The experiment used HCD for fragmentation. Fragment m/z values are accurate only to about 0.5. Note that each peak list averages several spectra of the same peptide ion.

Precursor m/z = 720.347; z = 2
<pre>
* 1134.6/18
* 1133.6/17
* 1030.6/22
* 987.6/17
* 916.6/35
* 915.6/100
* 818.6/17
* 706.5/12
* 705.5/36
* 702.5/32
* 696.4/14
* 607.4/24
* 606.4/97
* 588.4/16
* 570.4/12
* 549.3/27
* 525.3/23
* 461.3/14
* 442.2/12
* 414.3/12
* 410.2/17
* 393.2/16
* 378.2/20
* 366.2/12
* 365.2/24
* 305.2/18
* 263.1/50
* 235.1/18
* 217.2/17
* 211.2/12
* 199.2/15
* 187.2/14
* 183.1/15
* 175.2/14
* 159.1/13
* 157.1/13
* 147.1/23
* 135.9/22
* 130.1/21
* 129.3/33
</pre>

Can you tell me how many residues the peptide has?
It contains 13 residues.

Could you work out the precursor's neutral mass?
The neutral mass is 1438.679 Da, from (m/z − 1.00728) × 2.

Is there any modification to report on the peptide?
Yes. Mods: oxidation on M3.

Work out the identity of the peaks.
y1 at 147.1 | y3 at 305.2 | y5 at 549.3 | y6 at 606.4 | y7 at 705.5 | y8 at 818.6 | y9 at 915.6 | y10 at 1030.6 | b2 at 263.1 | b3 at 410.2 | b4 at 525.3 | y6-H2O at 588.4 | a2 at 235.1 | y6 iso1 at 607.4 | y7 iso1 at 706.5 | y9 iso1 at 916.6

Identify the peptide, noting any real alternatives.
{"FDM(+15.99)DPLVGPFGTK": 0.99}